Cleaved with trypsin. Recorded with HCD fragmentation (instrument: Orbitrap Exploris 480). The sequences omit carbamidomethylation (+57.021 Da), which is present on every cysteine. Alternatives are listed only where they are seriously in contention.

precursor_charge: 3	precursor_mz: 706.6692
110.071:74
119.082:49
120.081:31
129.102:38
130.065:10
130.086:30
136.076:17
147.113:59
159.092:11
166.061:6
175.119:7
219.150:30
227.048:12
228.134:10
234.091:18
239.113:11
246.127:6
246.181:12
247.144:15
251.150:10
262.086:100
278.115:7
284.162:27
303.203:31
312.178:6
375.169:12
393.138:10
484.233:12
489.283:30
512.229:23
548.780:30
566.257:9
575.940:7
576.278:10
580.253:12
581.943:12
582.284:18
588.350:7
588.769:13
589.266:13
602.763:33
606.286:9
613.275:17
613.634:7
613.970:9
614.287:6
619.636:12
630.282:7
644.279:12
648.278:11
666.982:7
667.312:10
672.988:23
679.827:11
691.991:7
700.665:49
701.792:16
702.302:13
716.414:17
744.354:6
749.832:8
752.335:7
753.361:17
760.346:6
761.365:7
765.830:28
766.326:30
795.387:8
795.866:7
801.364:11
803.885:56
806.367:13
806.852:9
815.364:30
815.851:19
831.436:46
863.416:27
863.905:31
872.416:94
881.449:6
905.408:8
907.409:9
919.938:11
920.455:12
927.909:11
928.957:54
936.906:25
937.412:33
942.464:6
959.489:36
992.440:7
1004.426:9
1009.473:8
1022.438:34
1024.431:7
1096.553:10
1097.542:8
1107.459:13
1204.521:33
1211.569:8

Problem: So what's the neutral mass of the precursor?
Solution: 2116.986 Da, found by subtracting 1.00728 from the m/z and multiplying the difference by 3.

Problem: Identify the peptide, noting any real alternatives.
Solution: {"TCIHTFFDHQDQVWGVK": 0.99}

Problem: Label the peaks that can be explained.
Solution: imm(H) 110.071, imm(F) 120.081, y1-H2O 129.102, y1-NH3 130.086, y1 147.113, imm(W) 159.092, int(QV) 228.134, a2 234.091, int(HT) 239.113, y2 246.181, int(IH) 251.150, b2 262.086, y3 303.203, b3 375.169, a4 484.233, y4 489.283, b4 512.229, y9^2 548.780, b9^2 580.253, y14^3 581.943, y5 588.350, b5 613.275, y15^3 619.636, b10^2 644.279, y16^3 672.988, y11^2 679.827, precursor-H2O^3 700.665, b11^2 701.792, y6 716.414, y12-H2O^2 744.354, y12^2 753.361, b6 760.346, b12^2 765.830, b12^2+i 766.326, y13^2 803.885, b13-NH3^2 806.852, b13^2 815.364, y7 831.436, y14-H2O^2 863.416, y14-NH3^2 863.905, y14^2 872.416, b7 907.409, b15-H2O^2 927.909, y15^2 928.957, b15^2 936.906, b15^2+i 937.412, y8-NH3 942.464, y8 959.489, b8-H2O 1004.426, b8 1022.438, y9 1096.553, y10 1211.569